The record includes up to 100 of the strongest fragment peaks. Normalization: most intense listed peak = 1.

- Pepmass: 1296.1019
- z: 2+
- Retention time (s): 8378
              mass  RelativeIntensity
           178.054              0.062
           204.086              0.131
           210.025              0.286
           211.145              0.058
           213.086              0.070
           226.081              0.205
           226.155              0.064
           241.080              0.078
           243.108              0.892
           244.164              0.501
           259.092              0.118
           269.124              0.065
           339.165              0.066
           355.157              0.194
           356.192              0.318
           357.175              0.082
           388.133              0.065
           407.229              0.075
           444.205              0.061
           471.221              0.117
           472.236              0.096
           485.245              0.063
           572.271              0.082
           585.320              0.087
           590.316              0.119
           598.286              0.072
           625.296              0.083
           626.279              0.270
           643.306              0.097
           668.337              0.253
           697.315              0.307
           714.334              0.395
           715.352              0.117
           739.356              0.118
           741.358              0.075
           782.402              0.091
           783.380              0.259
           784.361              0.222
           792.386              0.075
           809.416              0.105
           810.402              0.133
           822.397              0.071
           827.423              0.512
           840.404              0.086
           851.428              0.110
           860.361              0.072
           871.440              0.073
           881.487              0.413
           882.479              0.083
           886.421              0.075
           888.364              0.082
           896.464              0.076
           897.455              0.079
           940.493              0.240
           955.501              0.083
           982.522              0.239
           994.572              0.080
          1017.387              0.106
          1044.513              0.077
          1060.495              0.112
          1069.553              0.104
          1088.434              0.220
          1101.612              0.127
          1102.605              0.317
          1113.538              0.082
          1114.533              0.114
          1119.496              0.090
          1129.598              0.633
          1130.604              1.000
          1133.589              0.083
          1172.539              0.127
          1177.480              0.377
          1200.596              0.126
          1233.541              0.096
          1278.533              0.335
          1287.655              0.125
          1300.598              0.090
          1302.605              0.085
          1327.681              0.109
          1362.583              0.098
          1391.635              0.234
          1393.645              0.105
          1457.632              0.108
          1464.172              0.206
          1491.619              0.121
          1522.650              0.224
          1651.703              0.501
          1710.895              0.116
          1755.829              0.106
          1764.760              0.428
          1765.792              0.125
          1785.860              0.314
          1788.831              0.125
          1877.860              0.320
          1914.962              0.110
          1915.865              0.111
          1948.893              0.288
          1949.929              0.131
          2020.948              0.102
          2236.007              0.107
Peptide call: NQIDTAALIEMLTGKGEEEEEEAA
Certainty: 99%
Other possibilities: none
Formula: C107H175N27O45S
Theoretical neutral mass: 2590.1956 Da
Error: -2.5 ppm
Backbone bonds with an ion: 13 of 23
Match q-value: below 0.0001
Observed mass: 2590.189 Da
Identified fragments:
243.108  b2
827.423  b8
1651.703  y15
1764.760  y16
714.334  b7
1177.480  y11
1278.533  y12
1877.860  y17
356.192  b3
697.315  b7-17
1948.893  y18
626.279  b6-17
940.493  b9
1391.635  y13
1522.650  y14
226.081  b2-17
810.402  b8-17
1200.596  b11
471.221  b4
1914.962  b18
2236.007  y21
809.416  b8-18
1069.553  b10
643.306  b6
625.296  b6-18
357.175  int QID
572.271  b5
339.165  b3-17
388.133  int EEE
444.205  int KGEE

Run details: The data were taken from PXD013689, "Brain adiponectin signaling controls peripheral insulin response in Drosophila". Sample species: Drosophila melanogaster. Conditions of this sample: material: whole larvae lysate; extract: anti-Myc immunoprecipitation. The proteins were cleaved with trypsin. Run on Q Exactive.